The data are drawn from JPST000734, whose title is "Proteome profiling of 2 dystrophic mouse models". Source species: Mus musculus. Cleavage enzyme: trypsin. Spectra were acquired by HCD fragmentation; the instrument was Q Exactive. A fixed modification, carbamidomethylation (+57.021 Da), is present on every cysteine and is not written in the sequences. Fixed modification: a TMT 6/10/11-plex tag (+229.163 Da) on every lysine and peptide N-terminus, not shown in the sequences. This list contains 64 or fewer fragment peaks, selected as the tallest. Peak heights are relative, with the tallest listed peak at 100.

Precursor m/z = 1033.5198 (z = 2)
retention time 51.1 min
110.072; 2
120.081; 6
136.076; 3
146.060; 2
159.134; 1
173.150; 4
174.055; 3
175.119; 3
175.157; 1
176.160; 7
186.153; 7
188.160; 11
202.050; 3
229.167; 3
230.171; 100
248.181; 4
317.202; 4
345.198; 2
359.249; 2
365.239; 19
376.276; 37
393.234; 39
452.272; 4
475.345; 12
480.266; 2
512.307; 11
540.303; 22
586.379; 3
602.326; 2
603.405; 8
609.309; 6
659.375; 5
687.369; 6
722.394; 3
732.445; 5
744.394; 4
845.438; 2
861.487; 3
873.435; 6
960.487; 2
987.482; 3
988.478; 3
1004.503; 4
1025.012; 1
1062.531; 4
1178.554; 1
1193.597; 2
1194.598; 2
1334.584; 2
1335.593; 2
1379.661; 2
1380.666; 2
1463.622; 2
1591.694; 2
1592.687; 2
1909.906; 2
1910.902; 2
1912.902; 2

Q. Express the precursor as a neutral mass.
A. The neutral mass is 2065.025 Da, from (m/z − 1.00728) × 2.

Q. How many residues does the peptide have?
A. The peptide is 12 residues long.

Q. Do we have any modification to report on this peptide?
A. Reportable modification: yes; dioxidation on W7.

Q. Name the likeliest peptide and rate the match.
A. YFFGENW[Dioxidation]EEQVK, 90%

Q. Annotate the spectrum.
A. 120.081 F immonium; 136.076 Y immonium; 230.171 tag ion; 359.249 y1-NH3; 365.239 a1; 376.276 y1; 393.234 b1; 475.345 y2; 512.307 a2; 540.303 b2; 586.379 y3-NH3; 603.405 y3; 659.375 a3; 687.369 b3; 732.445 y4; 744.394 b4; 845.438 a5; 861.487 y5; 873.435 b5; 987.482 b6; 988.478 b6 iso1; 1025.012 precursor-NH3(2+); 1062.531 y6-NH3; 1193.597 y7; 1194.598 y7 iso1; 1334.584 b8; 1335.593 b8 iso1; 1379.661 y9; 1380.666 y9 iso1; 1463.622 b9; 1591.694 b10; 1592.687 b10 iso1

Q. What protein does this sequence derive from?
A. Heme oxygenase 2 (Hmox2, O70252), residues 114 to 125.

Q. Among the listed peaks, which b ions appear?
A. b1, b2, b3, b4, b5, b6, b8, b9 and b10.